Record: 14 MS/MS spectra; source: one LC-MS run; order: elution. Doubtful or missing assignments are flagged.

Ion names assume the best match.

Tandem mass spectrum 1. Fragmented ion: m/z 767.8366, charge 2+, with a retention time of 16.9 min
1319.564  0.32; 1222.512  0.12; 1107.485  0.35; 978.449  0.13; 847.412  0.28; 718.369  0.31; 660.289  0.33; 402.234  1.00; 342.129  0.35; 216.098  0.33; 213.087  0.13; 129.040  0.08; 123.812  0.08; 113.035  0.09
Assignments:
m/z 213.087: PD internal
m/z 216.098: b(2)
m/z 342.129: PDE internal
m/z 402.234: y(4)
m/z 660.289: y(12)++
m/z 718.369: y(7)
m/z 847.412: y(8)
m/z 978.449: y(9)
m/z 1107.485: y(10)
m/z 1222.512: y(11)
m/z 1319.564: y(12)
Assignment: TNPDEMETSQPGTK, probability 0.99
Mods: none; Formula: C61H99N17O27S

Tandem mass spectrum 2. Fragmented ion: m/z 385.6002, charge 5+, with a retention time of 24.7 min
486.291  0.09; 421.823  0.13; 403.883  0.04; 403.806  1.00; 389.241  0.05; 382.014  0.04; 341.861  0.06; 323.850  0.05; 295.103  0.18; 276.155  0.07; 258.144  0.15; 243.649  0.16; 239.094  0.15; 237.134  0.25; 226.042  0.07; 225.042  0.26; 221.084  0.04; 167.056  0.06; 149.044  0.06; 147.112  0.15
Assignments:
m/z 147.112: y(1)
m/z 237.134: b(2)
m/z 243.649: y(4)++
m/z 258.144: y(2)-H2O
m/z 276.155: y(2)
m/z 389.241: y(3)
m/z 486.291: y(4)
Assignment: VHFFTQDHKPSNPLEK, probability 0.90
Mods: none; Formula: C88H130N24O25

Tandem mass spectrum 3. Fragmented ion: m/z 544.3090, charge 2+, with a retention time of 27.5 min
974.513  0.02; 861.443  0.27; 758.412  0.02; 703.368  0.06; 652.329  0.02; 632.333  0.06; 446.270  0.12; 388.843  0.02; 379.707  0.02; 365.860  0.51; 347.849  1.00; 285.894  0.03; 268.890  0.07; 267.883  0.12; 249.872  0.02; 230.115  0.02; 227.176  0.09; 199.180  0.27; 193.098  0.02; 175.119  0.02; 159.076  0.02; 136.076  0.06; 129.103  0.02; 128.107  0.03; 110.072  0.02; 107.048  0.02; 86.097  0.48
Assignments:
m/z 86.097: L/I immonium
m/z 159.076: SA internal
m/z 175.119: y(1)
m/z 199.180: a(2)
m/z 227.176: b(2)
m/z 230.115: SAA internal
m/z 446.270: y(4)
m/z 632.333: y(6)
m/z 703.368: y(7)
m/z 861.443: y(9)
m/z 974.513: y(10)
Assignment: LLSAAADGTIR, probability 0.99
Mods: none; Formula: C46H82N14O16

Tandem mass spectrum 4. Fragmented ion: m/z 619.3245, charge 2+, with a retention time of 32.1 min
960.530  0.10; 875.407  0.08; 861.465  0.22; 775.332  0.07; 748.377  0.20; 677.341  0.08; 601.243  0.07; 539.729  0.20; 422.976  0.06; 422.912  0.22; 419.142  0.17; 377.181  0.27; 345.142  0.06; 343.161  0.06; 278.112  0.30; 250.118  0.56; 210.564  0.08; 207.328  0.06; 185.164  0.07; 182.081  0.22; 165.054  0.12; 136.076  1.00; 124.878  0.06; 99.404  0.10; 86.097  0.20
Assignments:
m/z 86.097: L/I immonium
m/z 136.076: Y immonium
m/z 250.118: a(2)
m/z 278.112: b(2)
m/z 377.181: b(3)
m/z 677.341: y(6)
m/z 748.377: y(7)
m/z 861.465: y(8)
m/z 960.530: y(9)
Assignment: NYVLASENLSK, probability 0.90
Mods: none; Formula: C54H88N14O19

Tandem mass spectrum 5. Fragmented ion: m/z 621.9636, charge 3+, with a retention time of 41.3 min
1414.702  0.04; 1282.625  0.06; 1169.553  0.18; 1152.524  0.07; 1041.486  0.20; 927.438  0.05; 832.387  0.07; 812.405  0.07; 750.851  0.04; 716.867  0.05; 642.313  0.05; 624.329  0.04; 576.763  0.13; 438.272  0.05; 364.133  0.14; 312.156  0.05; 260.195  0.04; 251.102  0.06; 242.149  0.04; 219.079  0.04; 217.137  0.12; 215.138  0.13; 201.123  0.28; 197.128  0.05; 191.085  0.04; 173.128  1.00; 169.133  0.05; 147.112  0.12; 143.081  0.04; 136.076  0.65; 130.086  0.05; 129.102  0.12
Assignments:
m/z 129.102: y(1)-H2O
m/z 130.086: y(1)-NH3
m/z 136.076: Y immonium
m/z 147.112: y(1)
m/z 173.128: a(2)
m/z 191.085: SM-CO internal
m/z 201.123: b(2)
m/z 219.079: SM internal
m/z 242.149: IQ internal
m/z 251.102: YS internal
m/z 438.272: y(3)
m/z 576.763: y(10)-NH3++
m/z 624.329: y(5)
m/z 750.851: y(13)++
m/z 812.405: y(7)
m/z 832.387: y(14)++
m/z 927.438: y(8)
m/z 1041.486: y(9)
m/z 1152.524: y(10)-NH3
m/z 1169.553: y(10)
m/z 1282.625: y(11)
Assignment: SLYSMIQNDTSGEYKK, probability 0.99
Mods: none; Formula: C80H126N20O29S; Protein: Annexin (anxa6.L, Q6GNT0); Residues: 298-313; Taxon: Xenopus laevis

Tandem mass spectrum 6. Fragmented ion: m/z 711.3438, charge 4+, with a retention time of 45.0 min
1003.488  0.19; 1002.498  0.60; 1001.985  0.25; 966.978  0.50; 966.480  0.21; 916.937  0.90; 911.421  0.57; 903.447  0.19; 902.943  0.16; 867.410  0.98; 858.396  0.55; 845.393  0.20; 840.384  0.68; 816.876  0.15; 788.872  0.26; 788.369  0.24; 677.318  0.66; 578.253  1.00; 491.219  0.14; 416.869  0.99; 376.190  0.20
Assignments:
m/z 376.190: y(3)
m/z 491.219: y(4)
m/z 578.253: y(5)
m/z 677.318: y(6)
m/z 788.369: b(14)++
m/z 788.872: b(14)++ 13C
m/z 816.876: b(15)++
m/z 840.384: y(7)
m/z 858.396: b(16)-H2O++
m/z 867.410: b(16)++
m/z 911.421: y(8)
m/z 916.937: b(17)++
m/z 966.480: b(18)++
m/z 1001.985: b(19)++
Assignment: RPDGMYSRPVFGPDGTVVAYVSDSNR, probability 0.90
Mods: none; Formula: C123H188N36O40S

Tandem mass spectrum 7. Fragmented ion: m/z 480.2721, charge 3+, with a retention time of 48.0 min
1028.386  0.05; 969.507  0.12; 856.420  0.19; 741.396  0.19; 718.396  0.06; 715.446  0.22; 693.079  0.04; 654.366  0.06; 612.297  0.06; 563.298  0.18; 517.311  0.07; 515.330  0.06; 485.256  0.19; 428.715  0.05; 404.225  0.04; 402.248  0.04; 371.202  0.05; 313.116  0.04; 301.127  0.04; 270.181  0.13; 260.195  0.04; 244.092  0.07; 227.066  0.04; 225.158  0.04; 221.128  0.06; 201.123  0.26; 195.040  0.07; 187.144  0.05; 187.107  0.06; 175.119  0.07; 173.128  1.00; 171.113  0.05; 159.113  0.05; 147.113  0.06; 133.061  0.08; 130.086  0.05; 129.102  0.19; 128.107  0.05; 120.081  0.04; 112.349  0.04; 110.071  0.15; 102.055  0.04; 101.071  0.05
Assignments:
m/z 101.071: Q immonium
m/z 110.071: H immonium
m/z 171.113: LG internal
m/z 173.128: a(2)
m/z 175.119: y(1)
m/z 201.123: b(2)
m/z 270.181: VLG internal
m/z 371.202: y(6)++
m/z 404.225: y(3)
m/z 428.715: y(7)++
m/z 485.256: y(8)++
m/z 517.311: y(4)
m/z 563.298: y(10)++
m/z 654.366: y(5)
m/z 741.396: y(6)
m/z 856.420: y(7)
m/z 969.507: y(8)
Assignment: TVLGVLDSHLQTR, probability 0.99
Mods: none; Formula: C62H107N19O20

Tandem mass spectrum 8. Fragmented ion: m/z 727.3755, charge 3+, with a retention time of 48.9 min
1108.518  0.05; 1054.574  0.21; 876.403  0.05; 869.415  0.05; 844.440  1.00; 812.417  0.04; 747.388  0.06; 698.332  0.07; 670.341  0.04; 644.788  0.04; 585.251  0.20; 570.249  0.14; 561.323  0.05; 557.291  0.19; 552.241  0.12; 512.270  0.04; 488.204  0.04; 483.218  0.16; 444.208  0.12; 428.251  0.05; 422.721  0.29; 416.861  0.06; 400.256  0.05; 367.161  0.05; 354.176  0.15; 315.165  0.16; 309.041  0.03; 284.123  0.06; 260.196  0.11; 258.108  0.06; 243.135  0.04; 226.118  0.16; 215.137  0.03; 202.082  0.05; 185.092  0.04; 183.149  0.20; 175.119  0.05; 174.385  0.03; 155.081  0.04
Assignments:
m/z 155.081: PG internal
m/z 185.092: SP internal
m/z 202.082: SN internal
m/z 215.137: LE-CO internal
m/z 226.118: PQ internal
m/z 243.135: LE internal
m/z 258.108: QE internal
m/z 260.196: y(2)
m/z 284.123: PGE internal
m/z 315.165: b(3)
m/z 354.176: PQQ internal
m/z 400.256: a(4)
m/z 422.721: y(8)++
m/z 428.251: b(4)
m/z 444.208: SNLE internal
m/z 483.218: EPQQ internal
m/z 557.291: b(5)
m/z 561.323: y(5)
m/z 570.249: PQQES internal
m/z 585.251: PGETAE internal
m/z 747.388: y(7)
m/z 812.417: y(15)++
m/z 844.440: y(8)
m/z 1054.574: y(10)
m/z 1108.518: b(10)-H2O
Assignment: ISNLEPQQESPIPGETAELK, probability 0.90
Mods: none; Formula: C94H154N24O35

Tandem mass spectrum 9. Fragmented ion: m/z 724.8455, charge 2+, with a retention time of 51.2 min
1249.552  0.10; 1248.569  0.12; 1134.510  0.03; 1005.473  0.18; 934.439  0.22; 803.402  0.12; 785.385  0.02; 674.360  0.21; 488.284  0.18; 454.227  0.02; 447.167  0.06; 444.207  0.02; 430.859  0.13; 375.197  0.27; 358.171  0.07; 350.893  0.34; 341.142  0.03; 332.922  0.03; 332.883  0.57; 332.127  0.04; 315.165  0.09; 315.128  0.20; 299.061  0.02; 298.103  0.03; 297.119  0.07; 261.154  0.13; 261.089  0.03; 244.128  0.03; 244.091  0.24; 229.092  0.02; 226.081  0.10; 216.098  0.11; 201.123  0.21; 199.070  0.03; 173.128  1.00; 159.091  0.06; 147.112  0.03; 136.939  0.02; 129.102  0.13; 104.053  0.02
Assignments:
m/z 104.053: M immonium
m/z 129.102: y(1)-H2O
m/z 147.112: y(1)
m/z 159.091: W immonium
m/z 173.128: a(2)
m/z 201.123: b(2)
m/z 216.098: NE-CO internal
m/z 226.081: NE-H2O internal
m/z 229.092: NN internal
m/z 244.091: NE internal
m/z 244.128: y(2)-NH3
m/z 261.089: ME internal
m/z 261.154: y(2)
m/z 297.119: NEA-H2O internal
m/z 315.128: NEA internal
m/z 315.165: b(3)
m/z 332.127: EAM internal
m/z 358.171: y(3)-NH3
m/z 375.197: y(3)
m/z 444.207: b(4)
m/z 447.167: MEW internal
m/z 488.284: y(4)
m/z 674.360: y(5)
m/z 785.385: y(6)-H2O
m/z 803.402: y(6)
m/z 934.439: y(7)
m/z 1005.473: y(8)
m/z 1134.510: y(9)
m/z 1248.569: y(10)
Assignment: SINEAMEWLNNK, probability 0.99
Mods: none; Formula: C62H97N17O21S

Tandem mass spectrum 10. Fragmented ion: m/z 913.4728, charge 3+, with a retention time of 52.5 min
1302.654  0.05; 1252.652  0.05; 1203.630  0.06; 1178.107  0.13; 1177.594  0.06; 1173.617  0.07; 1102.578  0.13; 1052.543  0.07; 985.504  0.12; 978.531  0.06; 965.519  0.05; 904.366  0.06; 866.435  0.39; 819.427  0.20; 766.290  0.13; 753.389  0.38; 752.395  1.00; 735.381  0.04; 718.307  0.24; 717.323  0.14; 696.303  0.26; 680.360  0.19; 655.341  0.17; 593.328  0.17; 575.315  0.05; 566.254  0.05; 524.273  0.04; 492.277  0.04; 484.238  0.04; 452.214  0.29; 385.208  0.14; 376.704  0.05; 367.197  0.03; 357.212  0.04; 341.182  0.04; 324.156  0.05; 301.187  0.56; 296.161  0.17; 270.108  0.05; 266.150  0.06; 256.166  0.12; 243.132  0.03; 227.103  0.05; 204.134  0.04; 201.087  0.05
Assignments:
m/z 201.087: AE internal
m/z 204.134: y(2)
m/z 227.103: EP internal
m/z 243.132: LE internal
m/z 256.166: b(3)
m/z 296.161: PPT internal
m/z 301.187: y(3)
m/z 324.156: EPP internal
m/z 357.212: a(4)
m/z 367.197: b(4)-H2O
m/z 376.704: y(7)++
m/z 385.208: b(4)
m/z 452.214: PPEQ internal
m/z 484.238: PSVAE internal
m/z 524.273: PVTPE internal
m/z 593.328: PPTPVT internal
m/z 655.341: y(6)
m/z 680.360: b(7)
m/z 752.395: y(7)
m/z 866.435: y(8)
m/z 965.519: y(9)
m/z 1052.543: y(10)
m/z 1177.594: y(23)++
m/z 1203.630: b(12)
Assignment: AALEPPTPVTPEPSVAESVNPPEQPGK, probability 0.90
Mods: none; Formula: C121H192N30O42

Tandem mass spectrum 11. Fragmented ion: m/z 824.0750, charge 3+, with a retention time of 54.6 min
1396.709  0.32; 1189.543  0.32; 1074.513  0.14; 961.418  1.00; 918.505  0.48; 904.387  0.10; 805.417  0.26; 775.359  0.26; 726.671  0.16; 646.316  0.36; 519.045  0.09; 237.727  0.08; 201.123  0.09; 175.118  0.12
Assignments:
m/z 175.118: y(1)
m/z 201.123: SL internal
m/z 646.316: y(6)
m/z 775.359: y(7)
m/z 805.417: b(7)
m/z 904.387: y(8)
m/z 918.505: b(8)
m/z 961.418: y(9)
m/z 1074.513: y(10)
m/z 1189.543: y(11)
m/z 1396.709: b(12)
Assignment: IRETFTGLYSLDIGEEGDEAVR, probability 0.90
Mods: none; Formula: C107H168N28O39

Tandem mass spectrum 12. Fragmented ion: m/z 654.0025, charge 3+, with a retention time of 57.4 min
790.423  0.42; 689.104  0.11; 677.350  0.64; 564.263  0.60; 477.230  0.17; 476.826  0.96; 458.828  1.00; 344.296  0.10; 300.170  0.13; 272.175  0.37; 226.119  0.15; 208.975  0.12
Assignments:
m/z 226.119: PQ internal
m/z 272.175: a(2)
m/z 300.170: b(2)
m/z 477.230: y(4)
m/z 564.263: y(5)
m/z 677.350: y(6)
m/z 790.423: y(7)
Assignment: WLPQQNAANFLLSTNDK, probability 0.90
Mods: none; Formula: C88H134N24O27

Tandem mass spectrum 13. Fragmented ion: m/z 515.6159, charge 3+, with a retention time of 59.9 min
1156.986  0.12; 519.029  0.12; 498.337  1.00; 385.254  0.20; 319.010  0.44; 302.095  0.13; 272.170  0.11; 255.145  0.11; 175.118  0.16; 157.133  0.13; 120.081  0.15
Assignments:
m/z 120.081: F immonium
m/z 157.133: a(2)
m/z 175.118: y(1)
m/z 255.145: y(2)-NH3
m/z 272.170: y(2)
m/z 385.254: y(3)
m/z 498.337: y(4)
Assignment: LADGEFAETILLPR, probability 0.90
Mods: none; Formula: C70H113N17O22

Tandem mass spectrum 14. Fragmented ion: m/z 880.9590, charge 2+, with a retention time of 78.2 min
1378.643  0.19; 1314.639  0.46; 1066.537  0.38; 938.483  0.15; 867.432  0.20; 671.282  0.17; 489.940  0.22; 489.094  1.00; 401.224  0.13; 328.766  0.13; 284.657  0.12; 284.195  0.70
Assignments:
m/z 284.195: b(3)
m/z 671.282: y(5)
m/z 867.432: y(7)-CH4SO
m/z 1066.537: y(9)-CH4SO
m/z 1378.643: y(11)
Assignment: LGLVTFQAFIDFM(ox)SR, probability 0.60

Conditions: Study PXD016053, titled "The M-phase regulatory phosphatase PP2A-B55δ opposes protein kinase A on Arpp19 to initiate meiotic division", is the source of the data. The sample was sourced from Xenopus laevis. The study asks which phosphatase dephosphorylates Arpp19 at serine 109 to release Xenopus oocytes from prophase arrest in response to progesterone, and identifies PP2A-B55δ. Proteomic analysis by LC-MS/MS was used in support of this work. Proteins were subjected to digestion with trypsin. Analysis was carried out on Q Exactive Plus.